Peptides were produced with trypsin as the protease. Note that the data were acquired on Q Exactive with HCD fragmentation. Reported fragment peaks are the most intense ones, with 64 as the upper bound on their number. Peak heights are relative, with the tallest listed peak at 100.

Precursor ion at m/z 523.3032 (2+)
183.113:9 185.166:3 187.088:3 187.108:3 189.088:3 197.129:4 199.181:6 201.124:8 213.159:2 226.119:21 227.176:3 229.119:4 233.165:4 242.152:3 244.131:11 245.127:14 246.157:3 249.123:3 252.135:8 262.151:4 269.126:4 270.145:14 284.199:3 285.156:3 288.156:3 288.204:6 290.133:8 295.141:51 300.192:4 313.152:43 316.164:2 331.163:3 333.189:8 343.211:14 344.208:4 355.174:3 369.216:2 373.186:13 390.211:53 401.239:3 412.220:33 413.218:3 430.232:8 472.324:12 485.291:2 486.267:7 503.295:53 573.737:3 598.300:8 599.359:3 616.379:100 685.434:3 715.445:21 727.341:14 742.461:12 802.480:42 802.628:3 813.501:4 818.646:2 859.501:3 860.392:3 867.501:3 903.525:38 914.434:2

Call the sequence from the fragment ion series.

Precursor m/z = 523.3032, charge = 2+, neutral mass = 1044.592 Da.

y series from the C-terminal end, starting value H2O + H+ (19.018):
y2 262.151: +243.133 = a gap that may be D + K, or R + S (this step gives no order)
y3 333.189: +71.038 = A
y4 390.211: +57.022 = G
y5 503.295: +113.084 = L/I
y6 616.379: +113.084 = L/I
y7 715.445: +99.066 = V
y8 802.480: +87.035 = S
y9 903.525: +101.045 = T
Final y -> MH+: 142.07 = a mass that would fit A + A

b ladder (N-terminus first), start = proton (1.007):
b2 244.131: +243.124 = a gap that may be D + K, or R + S (this step gives no order)
b3 331.163: +87.032 = S
b4 430.232: +99.069 = V

Sequence with mass gaps: [142.07]TSVLLGA[243.133]. Read L as L or I.

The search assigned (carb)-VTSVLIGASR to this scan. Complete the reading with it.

(carb)-V accounts for the 142.07 gap (calc. 142.074).
SR accounts for the 243.133 gap (calc. 243.133).
Peptide mass: 1044.593 Da (calculated).

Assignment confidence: 90%
Labelled peaks: 185.166 int(VL-CO) | 187.108 int(SV) | 189.088 int(TS) | 199.181 int(LI-CO) | 213.159 int(VL) | 226.119 b2-H2O | 227.176 int(LI) | 242.152 int(IGA) | 244.131 b2 | 245.127 y2-NH3 | 262.151 y2 | 270.145 int(TSV-H2O) | 284.199 int(LIG) | 288.156 int(TSV) | 300.192 int(SVL) | 313.152 b3-H2O | 316.164 y3-NH3 | 331.163 b3 | 333.189 y3 | 373.186 y4-NH3 | 390.211 y4 | 401.239 int(TSVL) | 412.220 b4-H2O | 430.232 b4 | 486.267 y5-NH3 | 503.295 y5 | 599.359 y6-NH3 | 616.379 y6 | 715.445 y7 | 802.480 y8 | 903.525 y9